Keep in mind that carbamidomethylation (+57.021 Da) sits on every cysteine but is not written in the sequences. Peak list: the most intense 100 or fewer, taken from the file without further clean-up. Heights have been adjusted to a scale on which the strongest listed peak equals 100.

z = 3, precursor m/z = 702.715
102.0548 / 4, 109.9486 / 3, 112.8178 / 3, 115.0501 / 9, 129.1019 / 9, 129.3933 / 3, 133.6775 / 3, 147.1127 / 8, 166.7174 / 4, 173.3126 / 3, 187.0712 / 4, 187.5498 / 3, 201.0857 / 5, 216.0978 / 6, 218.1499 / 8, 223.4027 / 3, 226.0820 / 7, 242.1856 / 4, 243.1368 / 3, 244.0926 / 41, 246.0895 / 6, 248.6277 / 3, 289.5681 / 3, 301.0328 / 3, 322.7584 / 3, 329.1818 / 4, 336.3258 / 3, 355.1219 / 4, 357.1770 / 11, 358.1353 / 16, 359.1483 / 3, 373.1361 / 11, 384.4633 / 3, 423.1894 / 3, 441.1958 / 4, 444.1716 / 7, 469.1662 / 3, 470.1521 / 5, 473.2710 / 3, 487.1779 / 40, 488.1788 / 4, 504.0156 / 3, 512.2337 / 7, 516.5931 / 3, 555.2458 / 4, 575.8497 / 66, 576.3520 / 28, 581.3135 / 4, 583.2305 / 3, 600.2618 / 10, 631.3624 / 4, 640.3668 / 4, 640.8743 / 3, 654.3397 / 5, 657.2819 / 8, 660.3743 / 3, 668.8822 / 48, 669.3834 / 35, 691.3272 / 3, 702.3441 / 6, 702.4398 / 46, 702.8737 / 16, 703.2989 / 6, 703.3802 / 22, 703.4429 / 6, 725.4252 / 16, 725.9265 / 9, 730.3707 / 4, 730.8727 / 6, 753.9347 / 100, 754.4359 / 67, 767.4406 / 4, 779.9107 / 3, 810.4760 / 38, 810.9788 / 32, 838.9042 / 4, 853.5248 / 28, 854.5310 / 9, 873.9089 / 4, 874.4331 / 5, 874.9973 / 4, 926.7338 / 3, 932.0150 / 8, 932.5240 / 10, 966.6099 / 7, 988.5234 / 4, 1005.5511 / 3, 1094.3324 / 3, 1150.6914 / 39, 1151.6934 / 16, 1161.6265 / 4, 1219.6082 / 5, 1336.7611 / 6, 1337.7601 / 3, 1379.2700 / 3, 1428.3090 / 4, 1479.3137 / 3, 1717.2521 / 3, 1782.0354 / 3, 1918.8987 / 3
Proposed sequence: (+43.01)-AENEIGIGEPSLPSRPVVAK
Certainty: 0.99
Modifications: carbamylation on the N-terminus | Chemical formula: C91H152N26O31 | Calculated monoisotopic mass: 2105.1117 Da | Backbone bonds with an ion: 13 of 19 | Source protein: Titin (TTN, Q8WZ42) | Residues: 19399-19418 | Measured neutral mass: 2105.123 Da | Residues whose order the peaks leave open: P10-S11, P13-V18
Fragment annotation: 102.0548 imm(E); 115.0501 b1; 129.1019 y1-H2O; 147.1127 y1; 187.0712 int. GE; 216.0978 a2; 218.1499 y2; 226.0820 b2-H2O; 244.0926 b2; 355.1219 int. ENE-H2O; 357.1770 int. NEI; 358.1353 b3; 373.1361 int. ENE; 469.1662 b4-H2O; 470.1521 b4-NH3; 487.1779 b4; 488.1788 b4 iso1; 575.8497 y11 2+; 576.3520 y11 2+ iso1; 583.2305 b5-NH3; 600.2618 b5; 631.3624 y12-H2O 2+; 640.3668 y12 2+; 640.8743 y12 2+ iso1; 657.2819 b6; 660.3743 y13-NH3 2+; 668.8822 y13 2+; 669.3834 y13 2+ iso1; 725.4252 y14 2+; 725.9265 y14 2+ iso1; 753.9347 y15 2+; 754.4359 y15 2+ iso1; 810.4760 y16 2+; 810.9788 y16 2+ iso1; 853.5248 y8; 854.5310 y8 iso1; 874.9973 y17 2+; 932.0150 y18 2+; 932.5240 y18 2+ iso1; 966.6099 y9; 1150.6914 y11; 1151.6934 y11 iso1; 1336.7611 y13; 1337.7601 y13 iso1

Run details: Species sampled: Homo sapiens. Digestion protease: trypsin. Dissociation method: HCD.